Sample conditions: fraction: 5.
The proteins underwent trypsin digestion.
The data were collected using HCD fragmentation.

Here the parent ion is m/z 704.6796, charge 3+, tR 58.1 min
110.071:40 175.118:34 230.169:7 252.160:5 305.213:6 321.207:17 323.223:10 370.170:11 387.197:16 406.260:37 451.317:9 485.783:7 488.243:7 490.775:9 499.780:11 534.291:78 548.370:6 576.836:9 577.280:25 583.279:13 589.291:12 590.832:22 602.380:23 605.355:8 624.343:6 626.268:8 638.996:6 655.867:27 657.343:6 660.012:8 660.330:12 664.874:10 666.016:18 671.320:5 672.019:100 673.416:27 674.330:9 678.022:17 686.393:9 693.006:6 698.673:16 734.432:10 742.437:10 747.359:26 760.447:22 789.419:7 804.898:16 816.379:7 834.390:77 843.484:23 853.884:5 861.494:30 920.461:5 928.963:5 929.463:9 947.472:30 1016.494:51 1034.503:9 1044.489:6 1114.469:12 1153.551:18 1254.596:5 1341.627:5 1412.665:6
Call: [TMTpro]-TPVASTHS[Phospho]ISSATTPDR
Certainty: confident
Modified residues: a TMTpro tag on the N-terminus and phosphorylation on S8
Theoretical neutral mass: 2111.0221 Da
Mass error: -2.4 ppm
Backbone bonds with an ion: 14 of 16
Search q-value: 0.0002
Residues the ladder does not order: P2-V3, P15-D16
Fragment assignments:
y1 175.118
y3 387.197
y4 488.243
y5 589.291
y6 660.330
y7 747.359
y8 834.390
y9 947.472
y10 1114.469
y11(2+) 626.268
y16(2+) 853.884
b1 406.260
b3 602.380
b4 673.416
b5 760.447
b6 861.494
b7(2+) 499.780
b8(2+) 583.279
y3-NH3 370.170
y8-H2O 816.379
y9-H2O 929.463
y10-H3PO4 1016.494
y11-H3PO4 1153.551
y11-H3PO4(2+) 577.280
y12-H3PO4 1254.596
y13-H3PO4 1341.627
y13-H3PO4(2+) 671.320
y14-H3PO4 1412.665
y16-H3PO4(2+) 804.898
b5-H2O 742.437
b6-H2O 843.484
b7-H2O(2+) 490.775
b8-H3PO4(2+) 534.291
b9-H3PO4(2+) 590.832
b10-H2O(2+) 674.330
b16-H3PO4(2+) 920.461
parent-H3PO4(3+) 672.019
parent-H2O(3+) 698.673
immonium H 110.071
tag ion 305.213